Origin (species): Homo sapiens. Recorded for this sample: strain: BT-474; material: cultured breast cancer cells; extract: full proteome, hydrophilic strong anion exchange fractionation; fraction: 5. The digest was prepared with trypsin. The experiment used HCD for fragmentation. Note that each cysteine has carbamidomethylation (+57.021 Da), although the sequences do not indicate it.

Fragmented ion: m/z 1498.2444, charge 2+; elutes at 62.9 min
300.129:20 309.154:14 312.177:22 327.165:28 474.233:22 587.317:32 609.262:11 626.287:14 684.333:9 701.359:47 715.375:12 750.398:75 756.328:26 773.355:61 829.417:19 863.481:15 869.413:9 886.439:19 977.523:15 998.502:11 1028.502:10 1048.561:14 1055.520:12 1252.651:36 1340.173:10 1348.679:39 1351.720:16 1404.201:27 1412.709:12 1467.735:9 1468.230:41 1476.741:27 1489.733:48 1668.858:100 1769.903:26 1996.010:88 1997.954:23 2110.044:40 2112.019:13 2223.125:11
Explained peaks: 300.129 [b2], 309.154 [internal QPT-H2O], 312.177 [y2], 327.165 [internal QPT], 474.233 [internal PTQF], 587.317 [internal PTQFI], 609.262 [b5-NH3], 626.287 [b5], 701.359 [internal PTQFIN], 750.398 [y6], 756.328 [b6-NH3], 773.355 [b6], 863.481 [y7], 869.413 [b7-NH3], 886.439 [b7], 977.523 [y8], 998.502 [y18++], 1048.561 [y9], 1055.520 [y19++], 1252.651 [y11], 1340.173 [y24-NH3++], 1348.679 [y24++], 1351.720 [y12], 1404.201 [y25-NH3++], 1412.709 [y25++], 1489.733 [precursor-NH3++], 1668.858 [y15], 1769.903 [y16], 1996.010 [y18], 2110.044 [y19], 2223.125 [y20]
Best hit: (+43.01)-QQPTQFINPETPGYVGFANLPNQVHR, probability 0.99
Calculated monoisotopic mass: 2994.4737 Da; Bonds covered: 15 of 25; Source protein: Septin-2 (SEPTIN2, Q15019); Protein positions: 4-29; Observed mass: 2994.474 Da; Order taken from the database: P3-Q5, P9-E10, P12-Y14, G16-F17, P21-V24, H25-R26